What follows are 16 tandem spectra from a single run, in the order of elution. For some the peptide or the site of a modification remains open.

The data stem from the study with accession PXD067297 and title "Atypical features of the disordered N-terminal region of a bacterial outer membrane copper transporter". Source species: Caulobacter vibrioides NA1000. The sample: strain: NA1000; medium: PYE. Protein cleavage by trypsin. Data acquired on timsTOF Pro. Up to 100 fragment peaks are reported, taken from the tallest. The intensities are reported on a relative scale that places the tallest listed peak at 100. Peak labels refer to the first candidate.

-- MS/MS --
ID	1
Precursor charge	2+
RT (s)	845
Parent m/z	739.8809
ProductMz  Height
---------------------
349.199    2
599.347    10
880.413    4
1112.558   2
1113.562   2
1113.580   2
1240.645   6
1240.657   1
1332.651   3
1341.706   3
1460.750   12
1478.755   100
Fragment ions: 1478.755: precursor; 599.347: y6; 880.413: b8; 1332.651: b13; 1341.706: y13; 1113.562: y11 isotope; 1112.558: y11; 349.199: b3-18; 1240.657: y12
Proposed peptide: HTKPTQ(+0.98)ADPQGGIK
Conf.: very likely
Bond coverage: 5 of 13
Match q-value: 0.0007
From protein: Large ribosomal subunit protein uL24 (rplX, B8H4E5)
Species: Caulobacter vibrioides
Order not shown by the fragments: P4-D8, P9-I13

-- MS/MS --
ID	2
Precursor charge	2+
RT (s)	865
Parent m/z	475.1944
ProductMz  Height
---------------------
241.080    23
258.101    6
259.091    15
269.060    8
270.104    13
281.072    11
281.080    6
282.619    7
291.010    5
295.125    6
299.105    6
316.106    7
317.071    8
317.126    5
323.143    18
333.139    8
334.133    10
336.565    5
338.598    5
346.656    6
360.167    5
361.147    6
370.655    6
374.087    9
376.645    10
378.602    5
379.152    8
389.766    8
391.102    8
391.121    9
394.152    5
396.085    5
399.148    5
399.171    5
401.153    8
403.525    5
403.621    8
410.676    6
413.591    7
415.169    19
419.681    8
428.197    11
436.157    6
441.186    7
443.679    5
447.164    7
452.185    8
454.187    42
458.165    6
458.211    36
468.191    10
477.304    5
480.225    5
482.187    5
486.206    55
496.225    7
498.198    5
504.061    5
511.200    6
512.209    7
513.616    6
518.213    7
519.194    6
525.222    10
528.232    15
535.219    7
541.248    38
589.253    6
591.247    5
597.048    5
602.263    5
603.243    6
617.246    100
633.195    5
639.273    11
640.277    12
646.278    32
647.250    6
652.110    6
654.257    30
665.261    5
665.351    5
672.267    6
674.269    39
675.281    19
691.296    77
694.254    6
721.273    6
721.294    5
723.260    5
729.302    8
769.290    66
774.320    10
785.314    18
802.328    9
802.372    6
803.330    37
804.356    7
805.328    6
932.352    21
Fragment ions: 617.246: b6; 769.290: y8-17; 486.206: b5; 674.269: b7; 458.211: a5; 654.257: y6-18; 415.169: b4; 323.143: GGHA internal; 259.091: y2-17; 468.191: b5-18; 802.328: b8; 729.302: y7; 333.139: y3; 535.219: y5; 589.253: a6; 672.267: y6; 317.126: MGQ internal
Proposed peptide: YGGHAMGQE
Conf.: near certain
Bond coverage: 7 of 8
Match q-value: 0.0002
From protein: Acetylglutamate kinase (argB, B8GYF5)
Species: Caulobacter vibrioides
Order not shown by the fragments: Y1-G2

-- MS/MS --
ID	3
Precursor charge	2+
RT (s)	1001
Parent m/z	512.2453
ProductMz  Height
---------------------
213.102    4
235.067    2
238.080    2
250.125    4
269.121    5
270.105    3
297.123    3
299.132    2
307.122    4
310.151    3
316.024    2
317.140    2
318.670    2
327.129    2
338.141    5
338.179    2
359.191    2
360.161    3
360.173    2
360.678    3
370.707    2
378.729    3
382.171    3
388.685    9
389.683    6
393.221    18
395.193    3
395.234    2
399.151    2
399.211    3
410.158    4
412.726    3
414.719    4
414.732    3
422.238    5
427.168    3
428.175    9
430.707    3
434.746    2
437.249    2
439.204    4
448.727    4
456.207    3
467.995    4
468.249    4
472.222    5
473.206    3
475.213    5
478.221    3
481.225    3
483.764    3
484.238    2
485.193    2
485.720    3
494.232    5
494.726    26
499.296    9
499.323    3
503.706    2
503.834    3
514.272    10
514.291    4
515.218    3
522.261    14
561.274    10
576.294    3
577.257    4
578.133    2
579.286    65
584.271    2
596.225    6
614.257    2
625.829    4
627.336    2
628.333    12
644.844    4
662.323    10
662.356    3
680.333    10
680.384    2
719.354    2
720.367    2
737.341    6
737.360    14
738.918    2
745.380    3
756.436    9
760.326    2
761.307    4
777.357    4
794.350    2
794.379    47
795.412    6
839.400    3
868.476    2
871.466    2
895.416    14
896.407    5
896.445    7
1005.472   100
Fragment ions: 579.286: y5; 794.379: y8; 393.221: y3; 895.416: y9; 522.261: y4; 737.360: y7; 680.333: y6; 662.323: y6-18; 428.175: b5-17; 388.685: y8-18^2; 269.121: b3-18; 777.357: y8-17; 761.307: b8-17; 439.204: y9-18^2; 270.105: b3-17; 360.173: y7-18^2; 485.193: b6-17; 760.326: b8-18; 719.354: y7-18; 327.129: b4-17
Proposed peptide: QTGGTGQ(+0.98)FAR
Conf.: near certain
Bond coverage: 7 of 9
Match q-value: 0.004
From protein: Elongation factor G (fusA, B8H414)
Species: Caulobacter vibrioides
Order not shown by the fragments: F8-R10

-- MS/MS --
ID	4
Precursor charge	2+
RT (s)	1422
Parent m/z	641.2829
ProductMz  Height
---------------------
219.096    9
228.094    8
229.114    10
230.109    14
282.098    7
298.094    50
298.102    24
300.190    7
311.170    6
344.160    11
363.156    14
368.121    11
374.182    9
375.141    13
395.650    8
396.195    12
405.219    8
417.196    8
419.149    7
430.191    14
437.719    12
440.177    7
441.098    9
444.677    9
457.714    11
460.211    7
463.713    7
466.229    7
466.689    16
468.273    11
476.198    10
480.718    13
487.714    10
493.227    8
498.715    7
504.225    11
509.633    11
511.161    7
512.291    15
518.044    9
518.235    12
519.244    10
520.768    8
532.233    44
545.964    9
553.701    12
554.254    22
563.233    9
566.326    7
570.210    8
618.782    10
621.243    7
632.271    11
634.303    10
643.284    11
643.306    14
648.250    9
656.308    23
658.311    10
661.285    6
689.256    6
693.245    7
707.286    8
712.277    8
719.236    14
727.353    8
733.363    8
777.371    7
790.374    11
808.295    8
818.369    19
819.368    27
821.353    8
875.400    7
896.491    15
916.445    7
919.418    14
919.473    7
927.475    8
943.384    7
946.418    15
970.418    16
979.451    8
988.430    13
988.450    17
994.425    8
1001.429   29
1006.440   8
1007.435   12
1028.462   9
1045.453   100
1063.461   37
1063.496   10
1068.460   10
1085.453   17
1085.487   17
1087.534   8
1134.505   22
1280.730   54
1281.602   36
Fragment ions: 1045.453: b9-18; 532.233: b9^2; 1063.461: b9; 1134.505: b10; 818.369: b6; 919.418: b7; 363.156: y4; 988.430: b8-18; 632.271: precursor-18^2; 790.374: a6; 219.096: y2; 1006.440: b8; 460.211: b7^2
Proposed peptide: ILMHC(+57.02)YTSGAE
Conf.: very likely
Bond coverage: 5 of 10
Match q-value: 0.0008
From protein: Mg-dependent Dnase TatD (CCNA_01898, A0A0H3C8G2)
Species: Caulobacter vibrioides
Order not shown by the fragments: I1-Y6

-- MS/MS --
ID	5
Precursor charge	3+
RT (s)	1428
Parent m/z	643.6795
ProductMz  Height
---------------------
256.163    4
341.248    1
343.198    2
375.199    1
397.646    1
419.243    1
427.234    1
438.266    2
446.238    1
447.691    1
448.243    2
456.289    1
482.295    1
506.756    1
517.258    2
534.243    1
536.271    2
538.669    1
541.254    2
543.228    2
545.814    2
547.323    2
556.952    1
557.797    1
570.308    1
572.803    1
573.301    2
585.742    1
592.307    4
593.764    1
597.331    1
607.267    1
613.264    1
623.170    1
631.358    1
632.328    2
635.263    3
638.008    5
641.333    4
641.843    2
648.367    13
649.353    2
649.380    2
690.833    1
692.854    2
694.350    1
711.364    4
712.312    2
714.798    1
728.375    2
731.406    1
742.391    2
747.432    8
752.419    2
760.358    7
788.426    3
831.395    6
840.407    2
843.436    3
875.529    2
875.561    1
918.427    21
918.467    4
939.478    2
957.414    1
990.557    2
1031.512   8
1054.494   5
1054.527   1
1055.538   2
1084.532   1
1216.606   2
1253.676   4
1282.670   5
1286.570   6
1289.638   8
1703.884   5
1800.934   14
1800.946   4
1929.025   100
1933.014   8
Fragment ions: 1929.025: precursor; 1800.934: y17; 648.367: y6; 747.432: y7; 638.008: precursor-17^3; 1054.494: b10; 1703.884: y16; 641.333: b12^2; 711.364: b7; 843.436: y16-18^2; 939.478: b9; 438.266: y8^2; 840.407: b8; 448.243: y4; 990.557: y9; 547.323: y5; 343.198: VDK internal; 752.419: y14^2; 541.254: b5; 875.529: y8; 632.328: b12-18^2; 694.350: b7-17
Proposed peptide: KPEADAVEVDKVTVTATR
Conf.: near certain
Bond coverage: 12 of 17
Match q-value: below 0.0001
From protein: TonB-dependent outer membrane channel HutA (hutA, A0A0H3CA06)
Species: Caulobacter vibrioides
Order not shown by the fragments: E3-A4, A6-V7, T15-R18

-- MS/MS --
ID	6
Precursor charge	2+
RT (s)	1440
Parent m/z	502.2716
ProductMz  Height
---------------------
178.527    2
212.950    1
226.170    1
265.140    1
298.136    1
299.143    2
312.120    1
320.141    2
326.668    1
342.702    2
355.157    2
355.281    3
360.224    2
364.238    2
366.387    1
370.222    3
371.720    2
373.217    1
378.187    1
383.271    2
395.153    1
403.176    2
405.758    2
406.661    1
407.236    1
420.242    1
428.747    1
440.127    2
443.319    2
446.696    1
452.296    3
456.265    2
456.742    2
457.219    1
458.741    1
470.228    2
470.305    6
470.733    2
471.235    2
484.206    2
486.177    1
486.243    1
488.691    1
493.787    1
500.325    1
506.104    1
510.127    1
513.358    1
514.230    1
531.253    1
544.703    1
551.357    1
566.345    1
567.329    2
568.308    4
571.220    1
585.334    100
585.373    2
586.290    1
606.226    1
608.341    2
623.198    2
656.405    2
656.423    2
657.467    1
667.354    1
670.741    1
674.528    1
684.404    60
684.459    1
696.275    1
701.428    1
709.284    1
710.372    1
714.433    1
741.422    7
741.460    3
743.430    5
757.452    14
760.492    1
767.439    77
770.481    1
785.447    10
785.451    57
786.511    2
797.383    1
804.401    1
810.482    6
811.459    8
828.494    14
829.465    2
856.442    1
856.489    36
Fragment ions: 585.334: b5; 767.439: b7-18; 684.404: b6; 785.451: b7; 856.489: b8; 757.452: a7; 828.494: a8; 470.305: b4; 568.308: b5-17; 452.296: b4-18; 355.281: a3; 383.271: b3; 320.141: y3; 567.329: b5-18; 342.702: b6^2; 656.405: a6; 420.242: b8-17^2; 428.747: b8^2
Proposed peptide: RLISDVTAE
Conf.: near certain
Bond coverage: 6 of 8
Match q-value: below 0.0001
From protein: Protein-export protein SecB (secB, B8GW20)
Species: Caulobacter vibrioides
Order not shown by the fragments: R1-I3

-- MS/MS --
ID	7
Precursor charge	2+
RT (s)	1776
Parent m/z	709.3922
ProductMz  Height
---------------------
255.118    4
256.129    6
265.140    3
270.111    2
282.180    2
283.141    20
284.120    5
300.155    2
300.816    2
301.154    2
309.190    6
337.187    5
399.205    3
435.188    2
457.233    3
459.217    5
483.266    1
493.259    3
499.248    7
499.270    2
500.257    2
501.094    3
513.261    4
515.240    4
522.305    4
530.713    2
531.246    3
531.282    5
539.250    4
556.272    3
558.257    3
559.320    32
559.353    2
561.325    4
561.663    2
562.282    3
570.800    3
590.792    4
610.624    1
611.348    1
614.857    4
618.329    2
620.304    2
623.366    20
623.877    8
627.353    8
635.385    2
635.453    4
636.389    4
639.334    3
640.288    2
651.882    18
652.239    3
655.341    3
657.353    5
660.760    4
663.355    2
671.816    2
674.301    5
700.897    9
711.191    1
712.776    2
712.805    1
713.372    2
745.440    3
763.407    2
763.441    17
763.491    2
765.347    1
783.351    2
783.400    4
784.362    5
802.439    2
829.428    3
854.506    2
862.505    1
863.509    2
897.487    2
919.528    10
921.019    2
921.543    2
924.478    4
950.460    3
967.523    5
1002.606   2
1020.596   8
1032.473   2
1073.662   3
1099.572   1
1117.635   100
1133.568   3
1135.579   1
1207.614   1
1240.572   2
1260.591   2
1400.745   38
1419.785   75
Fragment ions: 1117.635: y10; 559.320: y10^2; 283.141: b3-18; 623.366: y11^2; 651.882: y12^2; 763.441: y6; 919.528: y8; 1020.596: y9; 499.248: b5; 256.129: PTG internal; 967.523: b10; 284.120: b3-17; 539.250: b6-17; 614.857: y11-17^2; 522.305: y4; 783.400: b8; 655.341: b7; 556.272: b6; 635.385: y5; 301.154: b3; 862.505: y7
Proposed peptide: DGKPTGVQIAYLR
Conf.: near certain
Bond coverage: 10 of 12
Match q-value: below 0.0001
From protein: NAD(+) diphosphatase (CCNA_00267, A0A0H3C5J2)
Species: Caulobacter vibrioides
Order not shown by the fragments: Y11-R13

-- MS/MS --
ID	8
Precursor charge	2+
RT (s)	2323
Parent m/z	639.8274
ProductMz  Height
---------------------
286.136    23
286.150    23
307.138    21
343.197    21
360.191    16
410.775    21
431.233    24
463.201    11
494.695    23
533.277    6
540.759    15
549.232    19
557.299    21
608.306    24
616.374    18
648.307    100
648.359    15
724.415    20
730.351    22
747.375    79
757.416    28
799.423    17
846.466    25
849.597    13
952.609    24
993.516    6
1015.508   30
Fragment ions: 648.307: y6; 747.375: y7; 846.466: y8; 286.136: b3; 730.351: y7-17; 307.138: y2; 549.232: y5; 993.516: y9
Proposed peptide: DGLFVVVNGAC(+57.02)K
Conf.: very likely
Bond coverage: 6 of 11
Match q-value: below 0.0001
From protein: aminomethyltransferase (gcvT, A0A0H3CD57)
Species: Caulobacter vibrioides
Order not shown by the fragments: D1-L3, N8-A10, C11-K12

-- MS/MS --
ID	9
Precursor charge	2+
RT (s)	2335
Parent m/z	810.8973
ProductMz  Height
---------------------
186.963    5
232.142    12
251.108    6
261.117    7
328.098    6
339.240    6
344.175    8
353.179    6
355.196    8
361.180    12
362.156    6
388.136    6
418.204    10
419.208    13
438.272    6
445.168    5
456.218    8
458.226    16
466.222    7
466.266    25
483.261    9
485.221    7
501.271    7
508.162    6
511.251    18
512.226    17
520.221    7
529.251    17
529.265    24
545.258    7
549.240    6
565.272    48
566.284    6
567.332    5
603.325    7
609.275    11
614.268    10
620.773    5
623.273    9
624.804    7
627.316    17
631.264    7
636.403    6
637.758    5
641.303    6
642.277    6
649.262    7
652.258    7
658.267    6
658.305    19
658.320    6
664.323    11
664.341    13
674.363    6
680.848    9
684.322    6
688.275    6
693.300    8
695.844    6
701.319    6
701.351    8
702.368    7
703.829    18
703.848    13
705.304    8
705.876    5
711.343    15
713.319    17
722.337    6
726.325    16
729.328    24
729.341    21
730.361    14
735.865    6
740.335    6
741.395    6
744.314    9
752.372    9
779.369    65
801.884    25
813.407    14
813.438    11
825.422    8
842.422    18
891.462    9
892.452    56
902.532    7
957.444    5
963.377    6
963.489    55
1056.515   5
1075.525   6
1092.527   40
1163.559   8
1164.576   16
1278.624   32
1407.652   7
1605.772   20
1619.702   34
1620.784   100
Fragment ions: 1620.784: precursor; 779.369: y7; 892.452: y8; 963.489: y9; 565.272: y5; 1092.527: y10; 801.884: precursor-18^2; 529.265: b5; 729.341: b7; 658.305: b6; 511.251: b5-18; 703.829: y13^2; 842.422: b8; 512.226: b5-17; 458.226: b4; 711.343: b7-18; 664.341: y6; 361.180: y3; 232.142: y2; 418.204: y4; 1163.559: y11; 701.351: a7; 1056.515: b10; 957.444: b9
Proposed peptide: TLQ(+0.98)NAEAIDVFGEGR
Conf.: very likely
Runners-up: TLQN(+0.98)AEAIDVFGEGR [long shot]
The doubt is over which residue is modified.
Bond coverage: 11 of 14
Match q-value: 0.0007
From protein: TonB dependent receptor (CCNA_03615, A0A0H3CDK2)
Species: Caulobacter vibrioides
Order not shown by the fragments: T1-L2, Q3-N4, G14-R15

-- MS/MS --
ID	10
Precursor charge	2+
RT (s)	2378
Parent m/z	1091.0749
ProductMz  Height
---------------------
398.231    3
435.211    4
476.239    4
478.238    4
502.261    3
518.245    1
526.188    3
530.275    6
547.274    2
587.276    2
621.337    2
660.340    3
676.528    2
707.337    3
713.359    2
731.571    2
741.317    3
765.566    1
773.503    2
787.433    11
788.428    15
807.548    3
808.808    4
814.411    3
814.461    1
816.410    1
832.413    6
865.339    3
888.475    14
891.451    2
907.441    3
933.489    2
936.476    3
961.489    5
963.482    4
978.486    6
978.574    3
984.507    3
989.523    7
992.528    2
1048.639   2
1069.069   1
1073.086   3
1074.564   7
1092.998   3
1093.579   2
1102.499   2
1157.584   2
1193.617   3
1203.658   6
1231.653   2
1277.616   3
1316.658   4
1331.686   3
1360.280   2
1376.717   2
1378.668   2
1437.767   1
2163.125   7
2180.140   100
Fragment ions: 888.475: y8; 787.433: y7; 989.523: y9; 1074.564: b11-17; 832.413: b8-18; 978.486: b10; 1203.658: y11; 476.239: y4; 907.441: b9; 1376.717: b14-18
Proposed peptide: ITAFNTTTGAITTTPTISDVR
Conf.: very likely
Bond coverage: 6 of 20
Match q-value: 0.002
From protein: TonB-dependent outer membrane receptor ChvT (chvT, A0A0H3CCA6)
Species: Caulobacter vibrioides
Order not shown by the fragments: I1-G9, I11-T12, P15-I17, S18-R21

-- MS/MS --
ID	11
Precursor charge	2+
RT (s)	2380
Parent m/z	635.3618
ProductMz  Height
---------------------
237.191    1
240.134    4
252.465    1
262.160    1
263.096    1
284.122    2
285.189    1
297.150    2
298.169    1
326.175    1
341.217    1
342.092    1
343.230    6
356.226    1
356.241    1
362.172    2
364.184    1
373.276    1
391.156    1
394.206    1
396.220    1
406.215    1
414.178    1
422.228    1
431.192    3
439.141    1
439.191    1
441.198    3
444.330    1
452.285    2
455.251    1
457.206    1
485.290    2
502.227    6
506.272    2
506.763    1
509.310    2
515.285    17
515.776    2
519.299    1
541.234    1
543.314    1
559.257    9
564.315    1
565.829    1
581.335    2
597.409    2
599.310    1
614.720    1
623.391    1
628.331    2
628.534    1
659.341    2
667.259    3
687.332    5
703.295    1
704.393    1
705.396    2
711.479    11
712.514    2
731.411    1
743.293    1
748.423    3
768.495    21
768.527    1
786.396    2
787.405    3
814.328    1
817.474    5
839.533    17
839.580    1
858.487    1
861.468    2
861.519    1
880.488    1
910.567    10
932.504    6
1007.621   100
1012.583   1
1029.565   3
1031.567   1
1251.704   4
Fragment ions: 1007.621: y11; 768.495: y8; 839.533: y9; 711.479: y7; 910.567: y10; 502.227: b5; 240.134: PAA internal; 431.192: b4; 452.285: PAVAI internal; 284.122: DPA internal; 394.206: PAAGP internal; 541.234: b6-18; 373.276: y3; 356.241: y7^2
Proposed peptide: FDPAAGPAVAIIK
Conf.: near certain
Bond coverage: 6 of 12
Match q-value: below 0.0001
From protein: Bifunctional purine biosynthesis protein PurH (purH, Q9ABY4)
Species: Caulobacter vibrioides
Order not shown by the fragments: F1-D2, P7-A10, I11-K13

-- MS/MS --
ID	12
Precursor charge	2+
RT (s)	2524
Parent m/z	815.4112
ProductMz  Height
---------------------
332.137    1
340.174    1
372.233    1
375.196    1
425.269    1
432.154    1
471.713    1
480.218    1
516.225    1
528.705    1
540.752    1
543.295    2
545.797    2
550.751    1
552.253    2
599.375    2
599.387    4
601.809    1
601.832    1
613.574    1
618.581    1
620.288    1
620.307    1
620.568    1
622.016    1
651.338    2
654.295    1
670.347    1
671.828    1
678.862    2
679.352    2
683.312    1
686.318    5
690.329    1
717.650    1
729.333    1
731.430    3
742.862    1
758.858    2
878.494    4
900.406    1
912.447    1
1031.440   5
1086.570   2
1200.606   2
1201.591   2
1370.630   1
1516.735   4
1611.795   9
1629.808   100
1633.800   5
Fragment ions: 1629.808: precursor; 1031.440: b9; 1516.735: y13; 599.375: y5; 678.862: y12^2; 543.295: y9^2; 758.858: y13^2; 1200.606: y10; 900.406: b8; 670.347: y12-17^2; 516.225: b9^2; 1370.630: b12
Proposed peptide: LC(+57.02)GVDHAFMPIEIK
Conf.: very likely
Bond coverage: 7 of 13
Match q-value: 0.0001
From protein: Cytochrome c oxidase subunit 2 (coxB, A0A0H3CF54)
Species: Caulobacter vibrioides
Order not shown by the fragments: G3-V4, H6-F8, P10-E12, I13-K14

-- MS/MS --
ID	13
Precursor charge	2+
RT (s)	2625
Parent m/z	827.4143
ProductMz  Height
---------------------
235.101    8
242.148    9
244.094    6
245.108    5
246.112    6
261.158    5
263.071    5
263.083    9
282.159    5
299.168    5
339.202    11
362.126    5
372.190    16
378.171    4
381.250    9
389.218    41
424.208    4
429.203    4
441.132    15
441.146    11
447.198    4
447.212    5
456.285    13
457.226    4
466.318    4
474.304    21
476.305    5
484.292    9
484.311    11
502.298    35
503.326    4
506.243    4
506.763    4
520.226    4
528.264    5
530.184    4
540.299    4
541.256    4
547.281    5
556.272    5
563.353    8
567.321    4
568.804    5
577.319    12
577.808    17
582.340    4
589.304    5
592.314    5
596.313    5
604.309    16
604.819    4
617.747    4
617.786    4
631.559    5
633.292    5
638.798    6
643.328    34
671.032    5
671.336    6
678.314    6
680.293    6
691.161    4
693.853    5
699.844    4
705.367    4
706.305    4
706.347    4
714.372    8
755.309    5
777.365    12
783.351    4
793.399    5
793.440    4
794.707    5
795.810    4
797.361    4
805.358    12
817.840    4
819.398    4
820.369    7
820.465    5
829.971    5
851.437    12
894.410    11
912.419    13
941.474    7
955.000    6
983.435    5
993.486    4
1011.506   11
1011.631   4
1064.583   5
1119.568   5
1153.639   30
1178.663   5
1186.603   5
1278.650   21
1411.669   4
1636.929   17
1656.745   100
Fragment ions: 643.328: y6; 1278.650: b13; 1011.506: b10; 484.311: b5; 263.083: y2; 714.372: b7; 528.264: y5-18; 447.212: y4; 793.399: b8-18; 993.486: b10-18; 429.203: y4-18
Proposed peptide: TLVAVDDPEAPVALDE
Conf.: likely

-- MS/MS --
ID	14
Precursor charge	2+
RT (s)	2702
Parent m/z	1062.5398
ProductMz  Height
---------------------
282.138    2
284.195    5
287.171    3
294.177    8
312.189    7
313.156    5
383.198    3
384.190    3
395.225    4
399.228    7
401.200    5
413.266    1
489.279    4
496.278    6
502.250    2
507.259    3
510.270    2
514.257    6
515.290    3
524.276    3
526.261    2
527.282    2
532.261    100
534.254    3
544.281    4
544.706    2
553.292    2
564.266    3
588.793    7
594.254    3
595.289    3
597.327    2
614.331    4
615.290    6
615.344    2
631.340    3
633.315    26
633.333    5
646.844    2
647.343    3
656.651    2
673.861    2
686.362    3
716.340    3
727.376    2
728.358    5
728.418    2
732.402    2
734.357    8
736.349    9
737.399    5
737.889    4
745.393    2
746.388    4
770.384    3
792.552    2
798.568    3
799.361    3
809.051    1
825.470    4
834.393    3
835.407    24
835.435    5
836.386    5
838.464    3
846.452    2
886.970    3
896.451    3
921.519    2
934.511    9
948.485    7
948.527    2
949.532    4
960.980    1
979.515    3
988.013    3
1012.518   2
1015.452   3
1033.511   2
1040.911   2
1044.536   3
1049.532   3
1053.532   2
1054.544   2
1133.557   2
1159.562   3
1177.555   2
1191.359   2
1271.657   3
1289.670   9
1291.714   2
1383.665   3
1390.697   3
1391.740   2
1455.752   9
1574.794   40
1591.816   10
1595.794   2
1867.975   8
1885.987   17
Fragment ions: 532.261: y5; 1574.794: b16-18; 633.315: y6; 835.407: y8; 1885.987: b19-18; 1289.670: b13; 734.357: y7; 294.177: b3-18; 948.485: y9; 312.189: b3; 615.290: y6-18; 514.257: y5-18; 728.358: b7-17; 401.200: TTTP internal; 284.195: a3; 395.225: b4-18; 1390.697: b14; 631.340: b6; 716.340: y7-18; 1159.562: b12-17; 1271.657: b13-18; 745.393: b7; 727.376: b7-18; 1053.532: precursor-18^2; 846.452: b8
Proposed peptide: TPITAFNTTTGAITTTPTISD
Conf.: very likely
Bond coverage: 9 of 20
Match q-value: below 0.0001
From protein: TonB-dependent outer membrane receptor ChvT (chvT, A0A0H3CCA6)
Species: Caulobacter vibrioides
Order not shown by the fragments: T1-I3, T4-F6, T9-A12, P17-D21

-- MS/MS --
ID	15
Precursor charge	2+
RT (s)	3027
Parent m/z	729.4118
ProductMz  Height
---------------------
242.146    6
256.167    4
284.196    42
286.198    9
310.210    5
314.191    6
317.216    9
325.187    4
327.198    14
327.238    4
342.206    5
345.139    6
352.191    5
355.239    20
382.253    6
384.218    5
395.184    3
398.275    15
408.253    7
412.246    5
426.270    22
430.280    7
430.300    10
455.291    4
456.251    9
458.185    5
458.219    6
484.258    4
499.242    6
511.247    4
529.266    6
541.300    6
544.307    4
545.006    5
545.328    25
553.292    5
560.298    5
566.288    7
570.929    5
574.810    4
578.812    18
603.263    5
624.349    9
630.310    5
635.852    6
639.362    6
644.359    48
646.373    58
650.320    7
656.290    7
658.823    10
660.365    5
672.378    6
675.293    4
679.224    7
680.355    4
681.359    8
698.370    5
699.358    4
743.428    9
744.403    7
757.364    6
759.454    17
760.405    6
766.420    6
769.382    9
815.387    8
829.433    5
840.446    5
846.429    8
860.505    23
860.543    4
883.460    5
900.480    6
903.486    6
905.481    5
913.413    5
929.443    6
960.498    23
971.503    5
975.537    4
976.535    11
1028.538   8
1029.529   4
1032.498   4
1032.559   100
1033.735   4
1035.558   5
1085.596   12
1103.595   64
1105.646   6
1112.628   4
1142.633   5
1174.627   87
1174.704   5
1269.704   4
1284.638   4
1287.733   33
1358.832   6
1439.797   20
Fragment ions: 1032.559: y10; 1174.627: y12; 1103.595: y11; 646.373: y6; 644.359: y13^2; 284.196: b3; 1287.733: y13; 545.328: y5; 860.505: y8; 426.270: b5; 355.239: b4; 578.812: y12-18^2; 759.454: y7; 398.275: a5; 1085.596: y11-18; 430.300: y4; 317.216: y3; 1028.538: b11; 681.359: b8-18; 408.253: b5-18; 345.139: AGDT internal; 635.852: y13-17^2; 256.167: ALA internal; 327.238: a4; 975.537: y9; 699.358: b8; 1269.704: y13-18
Proposed peptide: VALAAGDTITDLLGK
Conf.: near certain
Bond coverage: 11 of 14
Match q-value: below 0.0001
Order not shown by the fragments: V1-A2, L13-K15

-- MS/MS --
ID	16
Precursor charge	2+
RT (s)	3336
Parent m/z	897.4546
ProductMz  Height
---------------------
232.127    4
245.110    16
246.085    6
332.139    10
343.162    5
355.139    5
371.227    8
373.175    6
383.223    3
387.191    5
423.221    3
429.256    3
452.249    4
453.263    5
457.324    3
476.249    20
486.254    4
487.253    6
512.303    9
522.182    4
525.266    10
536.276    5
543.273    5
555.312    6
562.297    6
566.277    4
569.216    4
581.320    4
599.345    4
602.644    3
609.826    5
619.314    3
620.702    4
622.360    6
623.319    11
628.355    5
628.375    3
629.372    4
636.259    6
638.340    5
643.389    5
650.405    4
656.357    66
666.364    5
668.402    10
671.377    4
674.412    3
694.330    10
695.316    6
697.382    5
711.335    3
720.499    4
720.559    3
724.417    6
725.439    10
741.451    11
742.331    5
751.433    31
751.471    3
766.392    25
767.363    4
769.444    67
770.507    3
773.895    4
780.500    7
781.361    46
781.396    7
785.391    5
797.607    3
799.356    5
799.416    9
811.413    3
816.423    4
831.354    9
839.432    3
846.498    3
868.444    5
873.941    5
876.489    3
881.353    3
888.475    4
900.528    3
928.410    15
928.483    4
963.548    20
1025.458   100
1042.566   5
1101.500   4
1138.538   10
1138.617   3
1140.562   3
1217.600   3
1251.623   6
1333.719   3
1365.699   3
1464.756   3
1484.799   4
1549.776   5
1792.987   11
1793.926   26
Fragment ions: 1025.458: y9; 769.444: b8; 656.357: b7; 751.433: b8-18; 963.548: b10; 245.110: y2; 928.410: y8; 741.451: a8; 525.266: b6-18; 1138.538: y10; 831.354: y7; 1251.623: y11; 373.175: b4; 638.340: b7-18; 543.273: b6; 1549.776: b15; 1333.719: b13
Proposed peptide: TGVDGLILPPPLC(+57.02)ESPE
Conf.: near certain
Bond coverage: 8 of 16
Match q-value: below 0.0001
From protein: Transcriptional regulator xylR (xylR, A0A0H3CCI6)
Species: Caulobacter vibrioides
Order not shown by the fragments: T1-D4, G5-L6, P11-C13, E14-S15, P16-E17